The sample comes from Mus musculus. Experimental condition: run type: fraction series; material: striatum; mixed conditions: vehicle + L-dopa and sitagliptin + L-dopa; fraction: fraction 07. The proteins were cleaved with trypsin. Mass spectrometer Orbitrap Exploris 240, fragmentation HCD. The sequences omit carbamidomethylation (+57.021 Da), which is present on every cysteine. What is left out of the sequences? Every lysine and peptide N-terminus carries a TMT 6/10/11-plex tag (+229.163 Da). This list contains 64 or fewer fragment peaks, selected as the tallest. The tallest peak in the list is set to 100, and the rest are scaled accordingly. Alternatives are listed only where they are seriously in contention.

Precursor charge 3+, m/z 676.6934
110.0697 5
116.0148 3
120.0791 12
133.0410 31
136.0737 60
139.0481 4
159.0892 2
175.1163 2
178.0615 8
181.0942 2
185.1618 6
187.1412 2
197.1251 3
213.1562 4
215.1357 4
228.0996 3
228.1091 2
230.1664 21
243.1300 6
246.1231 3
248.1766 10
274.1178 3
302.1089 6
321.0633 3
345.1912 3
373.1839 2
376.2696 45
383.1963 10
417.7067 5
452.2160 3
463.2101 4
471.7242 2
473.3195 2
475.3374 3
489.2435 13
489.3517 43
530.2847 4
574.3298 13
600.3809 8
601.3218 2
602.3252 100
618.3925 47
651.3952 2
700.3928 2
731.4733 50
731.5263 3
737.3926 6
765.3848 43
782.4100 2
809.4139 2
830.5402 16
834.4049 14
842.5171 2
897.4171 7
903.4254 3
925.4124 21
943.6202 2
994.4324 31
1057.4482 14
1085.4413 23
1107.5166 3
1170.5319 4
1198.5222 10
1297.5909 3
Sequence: DSGLYCCLVIELK, 0.99
Modified residues: only the fixed ones | Formula: C84[13C]8H152N18[15N]2O26S2 | Error: -12.5 ppm | Matched intensity: 79% | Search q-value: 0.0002 | Neutral mass: 2027.058 Da | Order not shown by the fragments: S2-G3
Annotation:
| m/z | ion |
|---|---|
| 133.0410 | imm. C(cam) |
| 136.0737 | imm. Y |
| 185.1618 | internal LV-CO |
| 213.1562 | internal LV |
| 215.1357 | internal IE-CO |
| 230.1664 | whole tag |
| 243.1300 | internal IE |
| 246.1231 | internal CL-CO |
| 274.1178 | internal CL |
| 321.0633 | internal CC |
| 345.1912 | b1 |
| 373.1839 | internal CLV |
| 376.2696 | y1 |
| 489.2435 | b3 |
| 489.3517 | y2 |
| 574.3298 | a4 |
| 600.3809 | y3-H2O |
| 602.3252 | b4 |
| 618.3925 | y3 |
| 731.4733 | y4 |
| 737.3926 | a5 |
| 765.3848 | b5 |
| 830.5402 | y5 |
| 897.4171 | a6 |
| 925.4124 | b6 |
| 943.6202 | y6 |
| 1057.4482 | a7 |
| 1085.4413 | b7 |
| 1170.5319 | a8 |
| 1198.5222 | b8 |
| 1297.5909 | b9 |